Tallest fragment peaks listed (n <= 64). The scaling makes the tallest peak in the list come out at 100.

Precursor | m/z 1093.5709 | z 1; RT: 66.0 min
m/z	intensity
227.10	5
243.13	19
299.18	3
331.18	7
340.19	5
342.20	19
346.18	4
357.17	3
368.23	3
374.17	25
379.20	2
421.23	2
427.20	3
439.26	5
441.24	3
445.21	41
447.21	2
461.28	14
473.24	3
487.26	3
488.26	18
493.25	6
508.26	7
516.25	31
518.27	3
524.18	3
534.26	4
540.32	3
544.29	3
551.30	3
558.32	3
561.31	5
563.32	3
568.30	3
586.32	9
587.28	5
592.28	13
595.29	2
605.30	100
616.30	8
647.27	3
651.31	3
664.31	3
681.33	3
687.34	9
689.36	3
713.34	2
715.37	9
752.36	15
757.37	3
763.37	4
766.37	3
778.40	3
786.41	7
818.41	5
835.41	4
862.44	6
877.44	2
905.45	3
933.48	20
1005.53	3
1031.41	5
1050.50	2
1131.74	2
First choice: LEVFPEFAAA (prob. 99%)
Modified residues: none
Chemical formula: C53H76N10O15
Calculated monoisotopic mass: 1092.5492 Da
Share of listed intensity explained: 59%
Bonds covered: 7 of 9
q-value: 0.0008
Protein match: UDP-N-acetylglucosamine--peptide N-acetylglucosaminyltransferase 110 kDa subunit (OGT, O15294)
Position in protein: 354-363
Neutral mass: 1092.564 Da
Stretches of unproven order: L1-E2
Ions assigned: {"227.10": "int PE", "243.13": "b2", "342.20": "b3", "374.17": "int FPE", "379.20": "y4", "445.21": "int PEFA", "473.24": "int EVFP", "516.25": "int PEFAA", "586.32": "b5", "587.28": "y6-H2O", "605.30": "y6", "715.37": "b6", "752.36": "y7", "862.44": "b7", "933.48": "b8"}

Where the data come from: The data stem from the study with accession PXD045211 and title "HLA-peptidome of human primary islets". Taxon: Homo sapiens. Experimental condition: material: pancreatic islets; clinical group: non-diabetic donor; treatment: none (untreated); extract: HLA class I-bound peptides (W6/32 immunoprecipitation). Data were acquired on peptides that had not been treated with a protease. MS used: timsTOF SCP.